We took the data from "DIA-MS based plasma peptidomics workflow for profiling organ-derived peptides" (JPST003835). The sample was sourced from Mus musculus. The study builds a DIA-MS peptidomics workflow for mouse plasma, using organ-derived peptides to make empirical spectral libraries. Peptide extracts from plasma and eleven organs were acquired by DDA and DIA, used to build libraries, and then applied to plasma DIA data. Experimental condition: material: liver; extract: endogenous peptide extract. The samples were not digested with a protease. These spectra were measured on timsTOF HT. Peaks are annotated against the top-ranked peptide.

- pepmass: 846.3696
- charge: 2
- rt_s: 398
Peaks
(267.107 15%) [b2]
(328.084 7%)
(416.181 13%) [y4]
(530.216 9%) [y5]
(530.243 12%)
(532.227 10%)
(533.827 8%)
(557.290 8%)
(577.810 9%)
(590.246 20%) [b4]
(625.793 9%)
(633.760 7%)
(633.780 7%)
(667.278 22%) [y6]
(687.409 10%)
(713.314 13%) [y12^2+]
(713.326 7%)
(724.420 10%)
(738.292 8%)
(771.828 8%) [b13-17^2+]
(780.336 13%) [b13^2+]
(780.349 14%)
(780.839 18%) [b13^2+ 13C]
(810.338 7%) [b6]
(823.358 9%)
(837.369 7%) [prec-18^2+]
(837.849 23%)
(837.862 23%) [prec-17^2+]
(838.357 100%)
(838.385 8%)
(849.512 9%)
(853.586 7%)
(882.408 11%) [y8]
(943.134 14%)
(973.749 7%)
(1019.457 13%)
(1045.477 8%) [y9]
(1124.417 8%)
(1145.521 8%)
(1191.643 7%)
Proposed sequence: (ac)-SHHWGYSKHNGPEN, probability 0.99
Elemental formula: C74H98N24O23; Share of listed intensity explained: 36%; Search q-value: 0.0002; Stretches of unproven order: S1-H2, H3-W4, S7-K8, G11-E13